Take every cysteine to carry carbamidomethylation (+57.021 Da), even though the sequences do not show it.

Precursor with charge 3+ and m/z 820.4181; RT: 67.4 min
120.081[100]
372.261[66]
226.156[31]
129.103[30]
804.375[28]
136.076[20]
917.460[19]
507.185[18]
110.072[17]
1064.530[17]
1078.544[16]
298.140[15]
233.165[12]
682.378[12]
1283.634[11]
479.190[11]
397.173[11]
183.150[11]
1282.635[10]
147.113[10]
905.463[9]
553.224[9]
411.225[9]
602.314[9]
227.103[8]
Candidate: IPEALTGPPSDFGLFLSDDDPKK [0.90]
Modifications: none | Calculated mass: 2458.2268 Da | Precursor error: +2.3 ppm | Matched intensity: 81% | Cleavages seen: 10 of 22 | Protein match: Talin 1 (TLN1, A0A9L0T6A2) | Position in protein: 36-58 | Taxon: Equus caballus
Explained peaks:
120.081  imm F
129.103  y1-H2O
147.113  y1
183.150  a2
226.156  internal PK
227.103  internal PE
298.140  internal PEA
372.261  y3
397.173  internal PPSD
411.225  b4
602.314  y5
682.378  b7
804.375  y7
917.460  y8
1064.530  y9
1078.544  b11
1282.635  b13
1283.634  b13 M+1

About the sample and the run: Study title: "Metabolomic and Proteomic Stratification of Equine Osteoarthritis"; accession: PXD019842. The material is from Equus caballus. enzyme=trypsin. Data were collected on Q Exactive.